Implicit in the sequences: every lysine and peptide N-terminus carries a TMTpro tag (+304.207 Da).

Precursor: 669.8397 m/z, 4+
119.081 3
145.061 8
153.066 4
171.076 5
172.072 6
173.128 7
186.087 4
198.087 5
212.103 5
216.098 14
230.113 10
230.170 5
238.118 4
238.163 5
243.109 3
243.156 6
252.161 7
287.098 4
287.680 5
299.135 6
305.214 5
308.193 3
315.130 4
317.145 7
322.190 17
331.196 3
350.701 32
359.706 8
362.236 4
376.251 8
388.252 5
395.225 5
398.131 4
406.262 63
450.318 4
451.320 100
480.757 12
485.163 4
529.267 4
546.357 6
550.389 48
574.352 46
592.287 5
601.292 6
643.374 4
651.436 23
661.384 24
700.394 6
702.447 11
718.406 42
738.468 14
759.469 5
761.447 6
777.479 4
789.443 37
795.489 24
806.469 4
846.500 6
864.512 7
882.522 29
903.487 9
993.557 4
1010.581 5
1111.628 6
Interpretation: TPASGANGDGSMSQTQSGSTVK (0.99)
Calculated mass: 2675.3318 Da | Precursor mass error: -0.8 ppm | Cleavages seen: 14 of 21 | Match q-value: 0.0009 | Protein match: Protease 1 (P15636) | Position in protein: 290-311 | Peptide ends: one end was not made by the enzyme | Order not fixed by the main ion series: P2-A3, G8-Q14
Ions assigned:
* 451.320 = y1
* 406.262 = b1
* 550.389 = y2
* 574.352 = b3
* 718.406 = b5
* 789.443 = b6
* 882.522 = y6
* 661.384 = b4
* 795.489 = y5
* 651.436 = y3
* 216.098 = int. SQ
* 738.468 = y4
* 230.113 = int. QT
* 903.487 = b7
* 145.061 = int. SG
* 864.512 = y6-H2O
* 317.145 = int. SQT
* 299.135 = int. SQT-H2O
* 1111.628 = y8
* 172.072 = int. NG
* 761.447 = a6
* 546.357 = a3
* 700.394 = b5-H2O
* 212.103 = int. QT-H2O
* 1010.581 = y7
* 305.214 = tag ion
* 198.087 = int. SQ-H2O
* 993.557 = y7-NH3
* 287.098 = int. NGD
* 186.087 = int. AN
* 643.374 = b4-H2O
* 777.479 = y5-H2O
* 243.109 = int. GAN

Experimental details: The sample was sourced from Mus musculus. Recorded for this sample: extract: streptavidin-enriched biotinylated proteins; fraction: fraction 4. Digestion enzyme: trypsin. How were the ions fragmented? By HCD.